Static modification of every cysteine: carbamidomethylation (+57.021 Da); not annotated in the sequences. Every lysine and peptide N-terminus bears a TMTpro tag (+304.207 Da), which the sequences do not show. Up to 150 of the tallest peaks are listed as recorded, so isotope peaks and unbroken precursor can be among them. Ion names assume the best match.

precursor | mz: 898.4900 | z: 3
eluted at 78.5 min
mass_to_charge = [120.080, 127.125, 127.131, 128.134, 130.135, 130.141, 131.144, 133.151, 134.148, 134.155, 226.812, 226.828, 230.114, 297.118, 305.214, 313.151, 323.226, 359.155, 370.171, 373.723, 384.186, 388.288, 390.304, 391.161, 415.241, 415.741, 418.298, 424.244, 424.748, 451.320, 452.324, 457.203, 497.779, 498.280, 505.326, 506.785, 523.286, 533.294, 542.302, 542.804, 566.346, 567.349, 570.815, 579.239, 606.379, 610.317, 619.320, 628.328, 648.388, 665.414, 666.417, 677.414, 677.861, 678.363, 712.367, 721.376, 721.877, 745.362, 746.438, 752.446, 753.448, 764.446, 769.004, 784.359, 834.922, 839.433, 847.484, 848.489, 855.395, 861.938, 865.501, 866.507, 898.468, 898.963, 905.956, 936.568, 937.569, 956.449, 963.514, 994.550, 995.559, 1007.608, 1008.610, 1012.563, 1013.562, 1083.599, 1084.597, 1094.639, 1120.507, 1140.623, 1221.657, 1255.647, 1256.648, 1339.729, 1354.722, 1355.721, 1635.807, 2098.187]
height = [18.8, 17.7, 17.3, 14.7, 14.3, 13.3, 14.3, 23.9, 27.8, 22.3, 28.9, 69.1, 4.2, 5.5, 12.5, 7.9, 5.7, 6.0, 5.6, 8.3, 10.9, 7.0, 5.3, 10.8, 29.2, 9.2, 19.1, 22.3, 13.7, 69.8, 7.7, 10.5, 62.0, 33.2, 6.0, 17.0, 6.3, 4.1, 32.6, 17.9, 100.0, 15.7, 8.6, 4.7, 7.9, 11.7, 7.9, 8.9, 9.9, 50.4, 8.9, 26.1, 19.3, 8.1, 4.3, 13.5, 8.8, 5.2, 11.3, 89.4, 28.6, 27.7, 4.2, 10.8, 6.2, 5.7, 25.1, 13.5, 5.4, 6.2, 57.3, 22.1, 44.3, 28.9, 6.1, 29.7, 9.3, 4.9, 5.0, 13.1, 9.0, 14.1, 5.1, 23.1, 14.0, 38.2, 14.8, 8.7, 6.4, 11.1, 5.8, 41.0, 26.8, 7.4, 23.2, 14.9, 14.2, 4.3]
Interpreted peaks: 451.32 = y1 +K; 566.35 = y2 +D; 665.41 = y3 +V; 752.45 = y4 +S; 936.57 = y6 +AL; 1007.61 = y7 +A; 1094.64 = y8 +S; 1339.73 = y11 +SGT; 418.30 = b1 +L; 505.33 = b2 +S; 606.38 = b3 +T; 677.41 = b4 +A; 764.45 = b5 +S; 865.50 = b6 +T; 1012.56 = b7 +F; 1083.60 = b8 +A; 1140.62 = b9 +G; 1255.65 = b10 +D; 1354.72 = b11 +V; 648.39 = y3-NH3; 746.44 = b5-H2O; 847.48 = b6-H2O; 994.55 = b7-H2O; 390.30 = a1; 230.11 = int(SAA); 359.16 = int(GDVS); 391.16 = int(FAGD); 120.08 = immonium F; 305.21 = tag ion; 127.13 = tag reporter; 127.13 = tag reporter; 128.13 = tag reporter; 130.14 = tag reporter; 130.14 = tag reporter; 131.14 = tag reporter; 133.15 = tag reporter; 134.15 = tag reporter; 134.16 = tag reporter; 452.32 = y1 iso1; 567.35 = y2 iso1; 666.42 = y3 iso1; 753.45 = y4 iso1; 848.49 = b6-H2O iso1; 866.51 = b6 iso1; 937.57 = y6 iso1; 995.56 = b7-H2O iso1; 1008.61 = y7 iso1; 1013.56 = b7 iso1; 1084.60 = b8 iso1; 1256.65 = b10 iso1; 1355.72 = b11 iso1
Peptide call: LSTASTFAGDVSGTSAALSVDK
Match confidence: 0.99
Elemental formula: C104[13C]14H195N25[15N]4O41 | Precursor mass error: +2.4 ppm | Matched intensity: 63% | Backbone bonds with an ion: 18 of 21 | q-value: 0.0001 | Protein match: Cell wall surface anchor family protein (Bd1712, Q6MMC4) | Residues: 484-505 | Observed mass: 2692.448 Da | Order taken from the database: S12-T14, A17-L18

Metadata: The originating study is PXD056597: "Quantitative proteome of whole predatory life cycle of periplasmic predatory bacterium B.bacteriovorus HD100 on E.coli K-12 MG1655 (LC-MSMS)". Sampled organism(s): Bdellovibrio bacteriovorus HD100. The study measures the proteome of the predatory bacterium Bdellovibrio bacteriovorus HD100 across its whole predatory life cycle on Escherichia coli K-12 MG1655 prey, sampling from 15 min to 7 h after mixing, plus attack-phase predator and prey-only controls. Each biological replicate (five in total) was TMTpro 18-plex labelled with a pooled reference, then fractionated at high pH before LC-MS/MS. Digested with trypsin. Tandem mass spectra were obtained on Orbitrap Fusion Lumos.